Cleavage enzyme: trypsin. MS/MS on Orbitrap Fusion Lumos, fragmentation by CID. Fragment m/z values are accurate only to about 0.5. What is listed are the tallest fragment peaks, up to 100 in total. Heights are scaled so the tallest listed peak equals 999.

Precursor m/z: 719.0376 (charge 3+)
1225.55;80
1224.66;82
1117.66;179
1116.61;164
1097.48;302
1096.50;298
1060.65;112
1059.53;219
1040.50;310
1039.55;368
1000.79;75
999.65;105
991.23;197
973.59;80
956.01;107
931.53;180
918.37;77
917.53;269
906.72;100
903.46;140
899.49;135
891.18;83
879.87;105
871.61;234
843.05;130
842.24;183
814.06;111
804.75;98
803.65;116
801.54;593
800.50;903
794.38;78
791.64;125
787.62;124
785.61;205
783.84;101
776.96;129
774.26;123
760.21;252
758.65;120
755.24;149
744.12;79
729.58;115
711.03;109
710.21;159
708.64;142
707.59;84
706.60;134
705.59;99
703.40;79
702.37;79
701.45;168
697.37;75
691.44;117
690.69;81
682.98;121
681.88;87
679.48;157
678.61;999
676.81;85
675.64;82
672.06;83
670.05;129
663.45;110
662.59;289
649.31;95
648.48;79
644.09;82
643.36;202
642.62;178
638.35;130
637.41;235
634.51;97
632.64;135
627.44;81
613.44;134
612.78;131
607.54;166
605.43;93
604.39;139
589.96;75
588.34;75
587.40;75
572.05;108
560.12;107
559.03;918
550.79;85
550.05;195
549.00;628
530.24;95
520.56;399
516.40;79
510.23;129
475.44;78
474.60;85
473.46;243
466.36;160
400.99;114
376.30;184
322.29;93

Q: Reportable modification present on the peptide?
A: Yes - a TMT 6/10/11-plex tag on the N-terminus.

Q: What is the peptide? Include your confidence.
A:
- (+229.16)-TIVADAMQGPAAYSDLFR | confident, 98%

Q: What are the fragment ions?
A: 678.61 -> b12^2 or y12^2, 559.03 -> b9^2, 800.50 -> y6 or b6, 549.00 -> y10^2, 520.56 -> y9^2, 1039.55 -> y9, 1040.50 -> y9 isotope, 1096.50 -> y10, 917.53 -> b16^2, 760.21 -> b13^2, 637.41 -> y5, 871.61 -> y7, 1059.53 -> b8, 991.23 -> b17^2, 931.53 -> b7, 607.54 -> b10^2, 1116.61 -> b9, 612.78 -> y11^2, 638.35 -> y5 isotope, 803.65 -> b14^2, 729.58 -> b5, 1060.65 -> b8 isotope, 322.29 -> y2, 1224.66 -> y11, 1225.55 -> y11 isotope, 794.38 -> b14-H2O^2